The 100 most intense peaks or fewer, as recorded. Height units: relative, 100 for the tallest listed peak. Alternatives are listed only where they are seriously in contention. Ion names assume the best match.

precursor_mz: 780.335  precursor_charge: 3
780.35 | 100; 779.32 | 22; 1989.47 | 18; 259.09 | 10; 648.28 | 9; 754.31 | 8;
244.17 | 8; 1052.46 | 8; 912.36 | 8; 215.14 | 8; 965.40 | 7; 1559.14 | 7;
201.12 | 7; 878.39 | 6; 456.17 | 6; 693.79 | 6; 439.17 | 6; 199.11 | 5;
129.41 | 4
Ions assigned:
* 215.14 = a2
* 244.17 = y2
* 456.17 = internal-PEND
* 648.28 = y6
* 754.31 = y14^2
* 878.39 = y8
* 1052.46 = y10
Sequence: EIEEMLSPENDSSVMSDDSPK - 0.90
PTMs: none; Molecular formula: C94H151N23O42S2; Theoretical neutral mass: 2337.9828 Da; Matched intensity: 21%; Bonds covered: 5 of 20; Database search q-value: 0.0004; Protein match: Nesprin-1-like isoform X1 (LOC113497210, A0A7E5VVT2); Taxon: Trichoplusia ni; Measured neutral mass: 2337.983 Da

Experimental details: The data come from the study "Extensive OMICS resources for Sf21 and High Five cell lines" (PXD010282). Organisms in this study: Spodoptera frugiperda and Trichoplusia ni. The sample: strain: High Five; material: cells; extract: tryptic peptides, high pH reversed-phase prefractionated; method: MaxQuant Andromeda peak list, HCD FTMS. The protease here was trypsin. Fragment peaks have been charge-reduced to 1+ wherever their charge could be determined.